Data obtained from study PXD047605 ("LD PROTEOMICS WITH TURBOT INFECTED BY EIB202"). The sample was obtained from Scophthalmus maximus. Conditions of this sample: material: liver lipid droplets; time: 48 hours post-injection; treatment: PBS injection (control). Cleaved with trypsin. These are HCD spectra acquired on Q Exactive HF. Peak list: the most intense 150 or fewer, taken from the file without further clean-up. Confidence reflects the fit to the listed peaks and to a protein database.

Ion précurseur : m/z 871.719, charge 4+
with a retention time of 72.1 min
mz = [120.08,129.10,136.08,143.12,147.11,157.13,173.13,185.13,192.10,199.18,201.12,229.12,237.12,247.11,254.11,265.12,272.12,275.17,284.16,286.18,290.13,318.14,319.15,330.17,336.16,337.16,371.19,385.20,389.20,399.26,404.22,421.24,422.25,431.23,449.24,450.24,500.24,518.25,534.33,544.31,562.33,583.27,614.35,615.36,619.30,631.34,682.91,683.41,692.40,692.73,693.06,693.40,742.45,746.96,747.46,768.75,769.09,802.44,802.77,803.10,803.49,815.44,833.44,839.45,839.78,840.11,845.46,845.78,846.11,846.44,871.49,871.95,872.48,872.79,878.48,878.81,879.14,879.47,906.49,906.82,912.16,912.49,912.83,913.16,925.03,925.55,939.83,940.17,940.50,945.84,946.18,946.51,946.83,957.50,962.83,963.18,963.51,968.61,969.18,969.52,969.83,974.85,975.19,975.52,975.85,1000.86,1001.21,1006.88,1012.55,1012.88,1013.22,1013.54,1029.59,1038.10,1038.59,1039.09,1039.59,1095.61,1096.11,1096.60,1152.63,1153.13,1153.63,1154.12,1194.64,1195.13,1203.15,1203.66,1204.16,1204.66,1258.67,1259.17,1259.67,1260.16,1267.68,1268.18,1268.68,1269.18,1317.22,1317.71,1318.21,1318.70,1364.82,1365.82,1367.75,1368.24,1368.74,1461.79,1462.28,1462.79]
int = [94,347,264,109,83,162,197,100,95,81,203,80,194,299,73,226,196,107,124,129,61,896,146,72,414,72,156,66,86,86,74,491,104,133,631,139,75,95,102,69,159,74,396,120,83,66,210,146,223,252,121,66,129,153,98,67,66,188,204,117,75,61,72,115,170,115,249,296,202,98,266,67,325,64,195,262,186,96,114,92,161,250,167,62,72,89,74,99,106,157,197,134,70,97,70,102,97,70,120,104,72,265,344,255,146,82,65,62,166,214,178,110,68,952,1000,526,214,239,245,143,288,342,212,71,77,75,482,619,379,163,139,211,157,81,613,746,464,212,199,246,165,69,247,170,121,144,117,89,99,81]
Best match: YTAIISTTVETNDPENEIKPALDLLKPIEQK
Match probability: 0.99
PTMs: none; Calculated mass: 3482.8396 Da; Intensity explained: 86%; Backbone bonds with an ion: 22 of 30; Precursor neutral mass: 3482.847 Da; Order not shown by the fragments: Y1-T2, P14-E15, N16-E17, P20-D23, P27-I28
Annotated peaks: y1+ at 147.11; y2+ at 275.17; y3+ at 404.22; y5+ at 614.35; y6+ at 742.45; y8+ at 968.61; y12+ at 1364.82; y12++ at 682.91; y13++ at 746.96; y14++ at 803.49; y16++ at 925.03; y18++ at 1038.10; y18+++ at 692.40; y19++ at 1095.61; y20++ at 1152.63; y20+++ at 768.75; y21++ at 1203.15; y21+++ at 802.44; y22++ at 1267.68; y22+++ at 845.46; y23++ at 1317.22; y23+++ at 878.48; y24++ at 1367.75; y24+++ at 912.16; y25+++ at 945.84; y26++ at 1461.79; y26+++ at 974.85; y27+++ at 1012.55; b2+ at 265.12; b3+ at 336.16; b4+ at 449.24; b5+ at 562.33; b26+++ at 957.50; y1-H2O+ at 129.10; y18-NH3++ at 1029.59; y21-NH3++ at 1194.64; y22-H2O++ at 1258.67; b2-H2O+ at 247.11; b3-H2O+ at 318.14; b4-H2O+ at 431.23; b5-H2O+ at 544.31; b6-H2O+ at 631.34; b8-H2O+ at 833.44; a2+ at 237.12; a4+ at 421.24; a5+ at 534.33; int(AI-CO) at 157.13; int(IS-CO) at 173.13; int(AI) at 185.13; int(IS) at 201.12; int(VE) at 229.12; int(STT-H2O) at 272.12; int(TAI) at 286.18; int(STT) at 290.13; int(TVE) at 330.17; int(IEQ) at 371.19; int(STTV) at 389.20; int(TAII) at 399.26; int(PENEI) at 583.27; imm. Y at 136.08; b3-H2O+ isotope at 319.15; b3+ isotope at 337.16; a4+ isotope at 422.25; b4+ isotope at 450.24; y5+ isotope at 615.36; y12++ isotope at 683.41; y18+++ isotope at 692.73; y18+++ 2nd isotope at 693.06; y18+++ 3rd isotope at 693.40; y13++ isotope at 747.46; y20+++ isotope at 769.09; y21+++ isotope at 802.77; y21+++ 2nd isotope at 803.10; y22+++ isotope at 845.78; y22+++ 2nd isotope at 846.11; y22+++ 3rd isotope at 846.44; y23+++ isotope at 878.81; y23+++ 2nd isotope at 879.14; y23+++ 3rd isotope at 879.47; y24+++ isotope at 912.49; y24+++ 2nd isotope at 912.83; y24+++ 3rd isotope at 913.16; y25+++ isotope at 946.18; y25+++ 2nd isotope at 946.51; y26+++ isotope at 975.19; y26+++ 2nd isotope at 975.52; y26+++ 3rd isotope at 975.85; y27+++ isotope at 1012.88; y27+++ 2nd isotope at 1013.22; y18++ isotope at 1038.59; y18++ 2nd isotope at 1039.09; y18++ 3rd isotope at 1039.59; y19++ isotope at 1096.11; y19++ 2nd isotope at 1096.60; y20++ isotope at 1153.13; y20++ 2nd isotope at 1153.63; y20++ 3rd isotope at 1154.12; y21-NH3++ isotope at 1195.13; y21++ isotope at 1203.66; y21++ 2nd isotope at 1204.16; y21++ 3rd isotope at 1204.66; y22-H2O++ isotope at 1259.17; y22-H2O++ 2nd isotope at 1259.67; y22-H2O++ 3rd isotope at 1260.16; y22++ isotope at 1268.18; y22++ 2nd isotope at 1268.68; y22++ 3rd isotope at 1269.18; y23++ isotope at 1317.71; y23++ 2nd isotope at 1318.21; y12+ isotope at 1365.82; y24++ isotope at 1368.24; y24++ 2nd isotope at 1368.74